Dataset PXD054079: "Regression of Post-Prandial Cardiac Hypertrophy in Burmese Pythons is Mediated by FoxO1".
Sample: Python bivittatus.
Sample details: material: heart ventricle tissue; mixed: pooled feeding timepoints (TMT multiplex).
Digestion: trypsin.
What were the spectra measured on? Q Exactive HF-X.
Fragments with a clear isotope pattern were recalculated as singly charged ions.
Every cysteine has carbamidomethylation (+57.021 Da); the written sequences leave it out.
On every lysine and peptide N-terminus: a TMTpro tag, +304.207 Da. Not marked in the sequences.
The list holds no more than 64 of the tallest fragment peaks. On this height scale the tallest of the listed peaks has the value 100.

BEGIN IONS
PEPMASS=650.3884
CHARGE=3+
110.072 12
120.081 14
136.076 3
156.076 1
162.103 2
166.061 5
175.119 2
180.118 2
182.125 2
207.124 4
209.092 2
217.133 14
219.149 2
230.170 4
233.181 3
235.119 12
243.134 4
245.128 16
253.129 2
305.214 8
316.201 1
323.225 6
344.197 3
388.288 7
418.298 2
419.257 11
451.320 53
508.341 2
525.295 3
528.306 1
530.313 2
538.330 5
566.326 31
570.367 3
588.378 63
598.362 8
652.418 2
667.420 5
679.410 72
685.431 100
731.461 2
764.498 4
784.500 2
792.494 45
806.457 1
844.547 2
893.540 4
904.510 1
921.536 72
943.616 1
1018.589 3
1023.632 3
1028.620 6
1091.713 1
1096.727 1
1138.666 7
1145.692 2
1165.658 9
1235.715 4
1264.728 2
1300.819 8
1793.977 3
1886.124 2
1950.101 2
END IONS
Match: NFLIEPFVPHK - high
Mods: only the fixed ones
Molecular formula: C82[13C]14H147N17[15N]4O21
Monoisotopic mass: 1948.1431 Da
Mass error: +0.1 ppm
Explained intensity: 85%
Protein match: ATP-citrate synthase (ACLY, A0A9F2N4B9)
Location: 104-114
Protein's organism: Python bivittatus
Observed mass: 1948.143 Da
Marked peaks: 110.072 immonium H; 120.081 immonium F; 207.124 PH-CO internal; 217.133 PF-CO internal; 235.119 PH internal; 243.134 IE internal; 245.128 PF internal; 305.214 cleaved tag; 344.197 PFV internal; 419.257 b1; 451.320 y1; 538.330 a2; 566.326 b2; 570.367 y2-H2O; 588.378 y2; 667.420 y3-H2O; 679.410 b3; 685.431 y3; 764.498 a4; 784.500 y4; 792.494 b4; 893.540 a5; 904.510 b5-NH3; 921.536 b5; 1018.589 b6; 1028.620 y6; 1165.658 b7; 1264.728 b8